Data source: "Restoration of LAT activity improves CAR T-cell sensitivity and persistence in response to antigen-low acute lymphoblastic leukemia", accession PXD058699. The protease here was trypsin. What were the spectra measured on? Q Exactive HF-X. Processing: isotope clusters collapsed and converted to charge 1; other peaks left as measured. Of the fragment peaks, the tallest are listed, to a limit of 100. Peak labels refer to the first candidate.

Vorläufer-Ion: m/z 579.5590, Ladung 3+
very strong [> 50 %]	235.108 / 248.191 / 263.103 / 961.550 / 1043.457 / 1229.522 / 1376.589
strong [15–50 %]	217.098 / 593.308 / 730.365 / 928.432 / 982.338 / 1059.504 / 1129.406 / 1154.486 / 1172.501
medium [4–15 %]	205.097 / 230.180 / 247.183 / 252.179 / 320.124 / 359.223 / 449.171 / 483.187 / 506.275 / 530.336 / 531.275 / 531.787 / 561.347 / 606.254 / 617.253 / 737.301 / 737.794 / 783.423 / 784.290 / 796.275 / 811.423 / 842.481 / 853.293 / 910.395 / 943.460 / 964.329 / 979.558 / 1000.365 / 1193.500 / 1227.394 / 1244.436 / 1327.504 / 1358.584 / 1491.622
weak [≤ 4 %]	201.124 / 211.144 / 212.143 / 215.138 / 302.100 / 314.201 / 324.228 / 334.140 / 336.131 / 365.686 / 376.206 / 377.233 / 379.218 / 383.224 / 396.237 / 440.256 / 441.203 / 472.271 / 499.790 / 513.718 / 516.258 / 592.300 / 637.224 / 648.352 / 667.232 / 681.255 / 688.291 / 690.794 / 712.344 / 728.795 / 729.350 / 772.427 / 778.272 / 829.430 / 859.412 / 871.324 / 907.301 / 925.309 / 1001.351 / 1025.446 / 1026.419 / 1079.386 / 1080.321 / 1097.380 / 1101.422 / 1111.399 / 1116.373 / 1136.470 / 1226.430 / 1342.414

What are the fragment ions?
248.191 y2 +PK(+4); 377.233 y3 +E; 506.275 y4 +E; 593.308 y5 +S; 730.365 y6 +H; 365.686 y6 2+; 859.412 y7 +E; 1026.419 y8 +S(ph); 513.718 y8 2+; 1327.504 y11 +GED; 737.794 y12 2+ +F; 263.103 b2 +FD; 230.180 y2-H2O; 359.223 y3-H2O; 712.344 y6-H2O; 928.432 y8-H3PO4; 1043.457 y9-H3PO4; 1172.501 y10-H3PO4; 1229.522 y11-H3PO4; 1376.589 y12-H3PO4; 728.795 y12-H2O 2+; 1491.622 y13-H3PO4; 1342.414 b11-H2O; 235.108 a2; 205.097 int FG; 302.100 int GED; 320.124 int DFG; 334.140 int FGE; 483.187 int EHSE

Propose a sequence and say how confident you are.
FDFGEDS(ph)EHSEEPK(+4), secure, 99%

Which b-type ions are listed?
b2.

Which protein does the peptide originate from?
SR-related and CTD-associated factor 8 (SCAF8, Q9UPN6), residues 267 to 280.

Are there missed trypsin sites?
It has none.